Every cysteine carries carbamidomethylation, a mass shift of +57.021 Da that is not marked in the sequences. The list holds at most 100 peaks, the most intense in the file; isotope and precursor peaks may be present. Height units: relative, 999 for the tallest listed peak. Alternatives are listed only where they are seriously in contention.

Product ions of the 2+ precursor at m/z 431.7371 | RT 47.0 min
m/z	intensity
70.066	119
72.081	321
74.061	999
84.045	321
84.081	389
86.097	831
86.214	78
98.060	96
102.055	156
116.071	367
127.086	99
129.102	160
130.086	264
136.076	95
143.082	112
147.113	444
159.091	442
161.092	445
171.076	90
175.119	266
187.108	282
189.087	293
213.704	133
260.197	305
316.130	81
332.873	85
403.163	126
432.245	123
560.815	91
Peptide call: TSEWVLK
Reliability: 0.85
Formula: C40H63N9O12
Calculated mass: 861.4596 Da
Backbone bonds with an ion: 3 of 6
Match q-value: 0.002
Residues whose order the peaks leave open: T1-S2, E3-V5
Labelled peaks: 72.081 = immonium V; 74.061 = a1; 84.045 = immonium E-H2O; 84.081 = immonium K-NH3; 86.097 = immonium L/I; 102.055 = immonium E; 129.102 = y1-H2O; 130.086 = y1-NH3; 147.113 = y1; 159.091 = immonium W; 161.092 = a2; 171.076 = b2-H2O; 189.087 = b2; 260.197 = y2; 316.130 = int EW; 403.163 = int SEW

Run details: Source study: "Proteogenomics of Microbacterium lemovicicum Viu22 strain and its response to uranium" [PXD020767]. The biological source of the sample is Microbacterium sp. LEw-1055. Sample details: strain: Viu22. Digestion was done with trypsin. MS instrument: Q Exactive HF.